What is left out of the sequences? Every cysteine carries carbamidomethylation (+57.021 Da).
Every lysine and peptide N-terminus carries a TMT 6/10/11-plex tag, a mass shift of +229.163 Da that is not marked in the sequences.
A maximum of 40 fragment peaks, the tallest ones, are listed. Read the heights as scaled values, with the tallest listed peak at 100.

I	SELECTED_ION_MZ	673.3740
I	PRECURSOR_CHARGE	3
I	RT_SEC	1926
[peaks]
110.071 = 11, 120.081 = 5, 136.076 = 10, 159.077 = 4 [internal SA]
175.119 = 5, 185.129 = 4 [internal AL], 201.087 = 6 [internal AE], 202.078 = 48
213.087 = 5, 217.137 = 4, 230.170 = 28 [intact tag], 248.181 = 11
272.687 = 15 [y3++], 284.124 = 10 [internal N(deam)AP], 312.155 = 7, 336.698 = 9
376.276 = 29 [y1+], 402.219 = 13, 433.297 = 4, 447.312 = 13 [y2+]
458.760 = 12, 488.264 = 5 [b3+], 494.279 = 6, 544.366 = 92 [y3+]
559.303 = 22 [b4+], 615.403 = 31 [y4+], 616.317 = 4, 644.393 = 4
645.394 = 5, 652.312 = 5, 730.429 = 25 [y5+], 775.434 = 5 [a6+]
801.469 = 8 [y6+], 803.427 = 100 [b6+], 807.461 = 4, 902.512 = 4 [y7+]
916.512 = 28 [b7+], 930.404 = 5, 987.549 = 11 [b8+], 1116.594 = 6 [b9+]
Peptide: GNSALMIAETAN(deam)APAK
Estimated probability: 99%
Formula: C81[13C]8H150N20[15N]2O28S
Calculated mass: 2017.0920 Da
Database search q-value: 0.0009
Protein match: Large ribosomal subunit protein uL10 (rplJ, A0A411DI83)
Precursor neutral mass: 2017.100 Da
Order not shown by the fragments: G1-S3, L5-M6

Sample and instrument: Sample organism: Chryseobacterium sp. P567. Conditions of this sample: strain: WX1; material: cells; time: 24 h; medium: doxycycline degradation medium. The proteins were cleaved with trypsin. For these measurements the instrument was Orbitrap Exploris 480 and fragmentation was done by HCD.